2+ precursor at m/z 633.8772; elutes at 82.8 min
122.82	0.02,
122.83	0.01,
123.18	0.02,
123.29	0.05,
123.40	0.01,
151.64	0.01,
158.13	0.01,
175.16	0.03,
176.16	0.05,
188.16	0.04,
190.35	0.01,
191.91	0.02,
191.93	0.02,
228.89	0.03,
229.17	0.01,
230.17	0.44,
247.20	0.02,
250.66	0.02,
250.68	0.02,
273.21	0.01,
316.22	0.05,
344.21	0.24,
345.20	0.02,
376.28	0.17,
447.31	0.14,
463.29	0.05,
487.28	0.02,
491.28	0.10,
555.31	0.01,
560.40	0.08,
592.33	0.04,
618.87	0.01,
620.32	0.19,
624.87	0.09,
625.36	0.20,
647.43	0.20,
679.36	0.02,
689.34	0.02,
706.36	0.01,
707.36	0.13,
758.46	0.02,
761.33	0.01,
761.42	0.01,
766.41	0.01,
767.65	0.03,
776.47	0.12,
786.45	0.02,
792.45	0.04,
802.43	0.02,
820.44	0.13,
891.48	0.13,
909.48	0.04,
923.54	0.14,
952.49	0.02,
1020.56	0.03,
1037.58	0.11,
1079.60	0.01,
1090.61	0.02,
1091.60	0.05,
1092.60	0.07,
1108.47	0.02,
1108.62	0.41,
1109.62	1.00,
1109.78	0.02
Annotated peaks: y1 at 376.28; y2 at 447.31; y3 at 560.40; y4 at 647.43; y5 at 776.47; y6 at 923.54; b1 at 344.21; b2 at 491.28; b3 at 620.32; b4 at 707.36; b5 at 820.44; b6 at 891.48; y5-18 at 758.46; b4-18 at 689.34; b5-18 at 802.43; a1 at 316.22; a2 at 463.29; a3 at 592.33; a4 at 679.36; a5 at 792.45; precursor-18^2 at 624.87; precursor-17^2 at 625.36; whole tag at 230.17
Peptide call: [TMT6plex]-NFESLAK[TMT6plex] [confident, 99%]
PTMs: a TMT 6/10/11-plex tag on the N-terminus and a TMT 6/10/11-plex tag on K7 | Precursor error: +1.0 ppm | Matched intensity: 53% | Cleavages seen: 6 of 6 | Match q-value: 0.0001 | Source protein: Foldase protein PrsA (prsA, A0AAX0K1Y8) | Position in protein: 167-173 | Protein's organism: Lacticaseibacillus rhamnosus | Measured neutral mass: 1265.740 Da | Residues the ladder does not order: none

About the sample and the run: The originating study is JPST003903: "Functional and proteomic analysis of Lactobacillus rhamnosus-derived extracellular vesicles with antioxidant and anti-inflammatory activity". The sample was sourced from Lacticaseibacillus rhamnosus. The sample: strain: BS-Pro-8 (KCTC 15876BP); material: bacterial vesicles (extracellular vesicles and cell-derived vesicles, pooled); method: TMT 6-plex, nano-LC C18, Orbitrap Exploris 480; tmt channels: extracellular vesicles and cell-derived vesicles. Digestion of the proteins employed trypsin. Fragmented by HCD.